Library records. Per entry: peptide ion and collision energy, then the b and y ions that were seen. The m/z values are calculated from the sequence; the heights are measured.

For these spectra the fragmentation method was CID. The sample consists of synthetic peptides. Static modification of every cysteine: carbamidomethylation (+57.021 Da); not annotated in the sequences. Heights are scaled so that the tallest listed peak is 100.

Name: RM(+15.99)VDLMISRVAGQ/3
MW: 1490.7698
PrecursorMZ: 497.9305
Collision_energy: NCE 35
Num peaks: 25
147.076 3 y1
204.098 17 y2
275.135 6 y3
309.172 1 y6^2
316.165 1 b5^2
365.714 8 y7^2
374.203 5 y4
381.685 15 b6^2
403.212 1 b3
431.234 3 y8^2
438.228 12 b7^2
481.744 15 b8^2
487.776 2 y9^2
518.239 1 b4
530.305 5 y5
559.794 14 b9^2
594.824 2 y11^2
609.328 31 b10^2
617.337 23 y6
631.323 11 b5
644.847 100 b11^2
668.342 2 y12^2
673.358 28 b12^2
730.421 14 y7
762.364 9 b6

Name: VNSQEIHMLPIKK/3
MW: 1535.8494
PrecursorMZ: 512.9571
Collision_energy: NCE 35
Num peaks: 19
214.119 16 b2
243.176 1 y4^2
301.151 2 b3
365.238 1 y6^2
433.768 8 y7^2
470.221 3 b8^2
485.345 16 y4
490.310 12 y8^2
526.763 2 b9^2
554.831 9 y9^2
558.252 2 b5
598.429 3 y5
618.860 13 y10^2
631.832 1 b11^2
662.376 100 y11^2
695.879 2 b12^2
719.398 70 y12^2
729.469 4 y6
1052.519 1 b9

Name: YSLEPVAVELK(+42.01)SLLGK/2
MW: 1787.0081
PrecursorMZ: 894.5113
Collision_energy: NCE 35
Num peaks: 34
317.218 8 y3
364.187 4 b3
430.302 11 y4
493.229 10 b4
514.821 5 y9^2
517.334 16 y5
550.340 5 y10^2
599.874 6 y11^2
648.400 8 y12^2
687.440 19 y6
689.350 12 b6
712.922 13 y13^2
736.406 5 b13^2
760.388 13 b7
769.464 4 y14^2
792.948 11 b14^2
800.524 17 y7
812.980 6 y15^2
821.459 11 b15^2
859.456 17 b8
929.567 25 y8
988.499 15 b9
1028.635 24 y9
1099.672 18 y10
1101.583 8 b10
1198.741 1 y11
1271.688 13 b11
1295.793 100 y12
1358.720 6 b12
1424.836 2 y13
1471.804 8 b13
1584.888 9 b14
1624.952 2 y15
1641.910 6 b15

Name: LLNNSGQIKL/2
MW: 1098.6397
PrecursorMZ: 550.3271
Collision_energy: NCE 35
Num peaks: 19
227.175 27 b2
260.197 46 y2
341.218 8 b3
373.281 17 y3
437.243 22 y8^2
455.261 10 b4
484.780 37 b9^2
493.785 42 y9^2
501.340 7 y4
542.293 18 b5
558.361 14 y5
599.315 2 b6
645.393 17 y6
727.373 6 b7
759.436 19 y7
840.457 51 b8
873.479 100 y8
968.552 6 b9
986.563 3 y9

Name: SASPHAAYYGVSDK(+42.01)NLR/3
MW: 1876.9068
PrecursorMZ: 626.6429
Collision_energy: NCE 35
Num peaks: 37
246.108 2 b3
286.679 1 y4^2
288.203 4 y2
343.161 1 b4
344.193 3 y5^2
387.709 41 y6^2
393.182 1 b8^2
402.246 18 y3
437.243 12 y7^2
465.754 17 y8^2
474.714 5 b9^2
480.220 5 b5
503.225 12 b10^2
547.285 10 y9^2
551.257 8 b6
552.759 60 b11^2
572.352 16 y4
596.275 32 b12^2
653.789 7 b13^2
664.336 2 y11^2
687.378 30 y5
699.854 1 y12^2
738.841 17 b14^2
768.384 3 y13^2
774.410 100 y6
785.358 8 b8
795.863 10 b15^2
816.910 3 y14^2
852.405 28 b16^2
860.426 14 y15^2
873.479 6 y7
895.945 1 y16^2
930.500 12 y8
948.421 13 b9
1005.442 27 b10
1104.511 20 b11
1191.543 1 b12

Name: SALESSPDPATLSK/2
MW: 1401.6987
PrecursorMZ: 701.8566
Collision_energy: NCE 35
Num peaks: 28
234.145 5 y2
272.160 7 b3
347.229 7 y3
401.203 13 b4
414.727 2 y8^2
448.277 4 y4
458.243 1 y9^2
488.235 14 b5
501.759 4 y10^2
519.314 1 y5
566.280 4 y11^2
575.267 26 b6
616.366 17 y6
622.822 27 y12^2
658.341 7 y13^2
672.320 5 b7
731.393 2 y7
787.347 9 b8
828.446 100 y8
884.400 2 b9
915.478 37 y9
955.437 6 b10
1002.510 45 y10
1056.484 6 b11
1131.553 18 y11
1169.568 9 b12
1244.637 1 y12
1256.600 5 b13